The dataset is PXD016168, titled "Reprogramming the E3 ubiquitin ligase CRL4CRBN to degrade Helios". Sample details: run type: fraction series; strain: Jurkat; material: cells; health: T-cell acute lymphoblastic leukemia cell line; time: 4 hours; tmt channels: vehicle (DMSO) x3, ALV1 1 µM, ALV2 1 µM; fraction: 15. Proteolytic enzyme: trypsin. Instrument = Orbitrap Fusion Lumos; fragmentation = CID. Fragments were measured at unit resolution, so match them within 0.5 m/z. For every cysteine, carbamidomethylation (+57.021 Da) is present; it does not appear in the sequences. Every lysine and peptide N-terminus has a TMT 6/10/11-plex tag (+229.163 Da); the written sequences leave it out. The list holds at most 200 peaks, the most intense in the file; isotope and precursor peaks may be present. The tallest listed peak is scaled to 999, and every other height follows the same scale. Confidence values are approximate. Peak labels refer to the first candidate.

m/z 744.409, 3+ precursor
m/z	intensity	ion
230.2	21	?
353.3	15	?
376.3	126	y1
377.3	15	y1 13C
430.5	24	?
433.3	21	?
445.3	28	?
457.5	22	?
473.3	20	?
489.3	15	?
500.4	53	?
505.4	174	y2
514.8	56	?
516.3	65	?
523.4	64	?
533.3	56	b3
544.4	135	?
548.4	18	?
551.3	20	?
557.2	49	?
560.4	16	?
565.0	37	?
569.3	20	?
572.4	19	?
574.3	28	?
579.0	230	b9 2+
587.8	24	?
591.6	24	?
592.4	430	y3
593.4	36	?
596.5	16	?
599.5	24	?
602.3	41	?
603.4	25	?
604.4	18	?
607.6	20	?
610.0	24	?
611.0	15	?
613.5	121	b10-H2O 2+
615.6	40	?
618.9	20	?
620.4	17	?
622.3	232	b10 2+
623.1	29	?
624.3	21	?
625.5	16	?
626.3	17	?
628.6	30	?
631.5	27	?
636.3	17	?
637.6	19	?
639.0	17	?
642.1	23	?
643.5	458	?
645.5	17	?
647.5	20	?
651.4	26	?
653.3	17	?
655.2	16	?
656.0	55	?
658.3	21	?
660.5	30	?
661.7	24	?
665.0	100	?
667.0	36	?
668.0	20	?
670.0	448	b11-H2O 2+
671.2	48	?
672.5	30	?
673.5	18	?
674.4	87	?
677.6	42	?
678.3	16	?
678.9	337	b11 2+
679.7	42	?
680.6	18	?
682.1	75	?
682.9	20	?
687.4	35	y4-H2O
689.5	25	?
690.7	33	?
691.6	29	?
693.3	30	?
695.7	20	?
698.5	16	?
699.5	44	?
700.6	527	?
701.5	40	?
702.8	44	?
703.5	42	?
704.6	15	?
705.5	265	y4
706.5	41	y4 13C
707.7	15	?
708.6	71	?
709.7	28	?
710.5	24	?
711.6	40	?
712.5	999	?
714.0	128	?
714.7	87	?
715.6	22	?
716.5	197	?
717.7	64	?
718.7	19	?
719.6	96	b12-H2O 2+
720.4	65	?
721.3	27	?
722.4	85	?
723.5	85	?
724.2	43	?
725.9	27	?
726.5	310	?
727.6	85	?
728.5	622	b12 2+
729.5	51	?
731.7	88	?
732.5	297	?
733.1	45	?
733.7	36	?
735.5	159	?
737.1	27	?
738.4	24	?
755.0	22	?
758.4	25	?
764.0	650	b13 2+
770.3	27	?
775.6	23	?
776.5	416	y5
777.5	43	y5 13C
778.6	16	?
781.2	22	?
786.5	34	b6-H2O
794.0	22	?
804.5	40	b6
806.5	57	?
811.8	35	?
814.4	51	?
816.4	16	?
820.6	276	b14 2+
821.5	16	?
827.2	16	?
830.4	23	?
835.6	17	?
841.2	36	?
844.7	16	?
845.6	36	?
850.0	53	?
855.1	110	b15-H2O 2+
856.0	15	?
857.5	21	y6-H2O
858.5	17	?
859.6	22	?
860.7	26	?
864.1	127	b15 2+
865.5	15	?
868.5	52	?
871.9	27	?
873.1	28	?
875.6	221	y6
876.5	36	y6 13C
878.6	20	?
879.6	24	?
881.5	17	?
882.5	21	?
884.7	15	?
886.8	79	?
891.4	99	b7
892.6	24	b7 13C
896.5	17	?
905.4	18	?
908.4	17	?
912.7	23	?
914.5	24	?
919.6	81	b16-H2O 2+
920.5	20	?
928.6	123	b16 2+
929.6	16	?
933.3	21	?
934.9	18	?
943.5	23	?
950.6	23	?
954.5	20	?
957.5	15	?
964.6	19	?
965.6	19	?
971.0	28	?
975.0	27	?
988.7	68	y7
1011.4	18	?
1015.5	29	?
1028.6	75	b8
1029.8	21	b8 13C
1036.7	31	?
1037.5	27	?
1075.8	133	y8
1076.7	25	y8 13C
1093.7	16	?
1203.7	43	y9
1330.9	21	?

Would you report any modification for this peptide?
Modifications to report: none.

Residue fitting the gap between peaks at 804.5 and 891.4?
Delta = 86.9; match: serine (S) (residue mass 87.0).

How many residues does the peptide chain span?
Its length is 17 residues.

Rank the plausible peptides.
GMDASLSHQSLVALSEK
Match confidence: very high, 99%

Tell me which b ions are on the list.
b3, b6, b7, b8, b9, b10, b11, b12, b13, b14, b15 and b16.

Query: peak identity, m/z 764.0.
For m/z 764.0, the assignment is b13 2+: the first 13 residues (GMDASLSHQSLVA), charge 2+.

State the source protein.
HAUS augmin-like complex subunit 1 (HAUS1, Q96CS2), residues 207 to 223.